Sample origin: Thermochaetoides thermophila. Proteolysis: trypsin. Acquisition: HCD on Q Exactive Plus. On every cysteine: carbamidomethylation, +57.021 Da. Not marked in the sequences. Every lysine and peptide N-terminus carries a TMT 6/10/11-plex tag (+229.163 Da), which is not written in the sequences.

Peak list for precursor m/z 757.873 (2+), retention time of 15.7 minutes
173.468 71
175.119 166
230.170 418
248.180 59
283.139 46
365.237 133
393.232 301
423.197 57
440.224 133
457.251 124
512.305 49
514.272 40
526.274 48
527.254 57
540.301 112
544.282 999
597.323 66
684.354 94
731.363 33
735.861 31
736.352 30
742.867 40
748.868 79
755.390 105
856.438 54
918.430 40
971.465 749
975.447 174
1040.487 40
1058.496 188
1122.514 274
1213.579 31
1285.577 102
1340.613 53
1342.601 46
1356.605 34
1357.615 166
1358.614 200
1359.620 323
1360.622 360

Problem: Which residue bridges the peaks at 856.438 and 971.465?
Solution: Gap of 115.027 observed, consistent with residue mass 115.027 for aspartate (D).

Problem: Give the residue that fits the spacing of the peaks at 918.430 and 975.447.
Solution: The two peaks differ by 57.017; this matches glycine (G), residue mass 57.021.

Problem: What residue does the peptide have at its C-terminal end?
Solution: That is arginine (R).

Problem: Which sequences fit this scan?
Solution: YFGSATDSPGQR 99%

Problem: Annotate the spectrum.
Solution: y5 at 544.282 | b7 at 971.465 | cleaved tag at 230.170 | b1 at 393.232 | y11 at 1122.514 | b8 at 1058.496 | y10 at 975.447 | y1 at 175.119 | y4-NH3 at 440.224 | a1 at 365.237 | y4 at 457.251 | b2 at 540.301 | b5 at 755.390 | b4 at 684.354 | precursor-H2O²⁺ at 748.868 | b3 at 597.323 | y5-NH3 at 527.254 | b6 at 856.438 | a2 at 512.305 | y5-H2O at 526.274 | internal PGQ at 283.139 | b8-H2O at 1040.487 | y9 at 918.430

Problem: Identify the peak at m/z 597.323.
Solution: At m/z 597.323: b3, corresponding to the first 3 residues (YFG), charge 1+.

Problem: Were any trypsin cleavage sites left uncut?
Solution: It has none.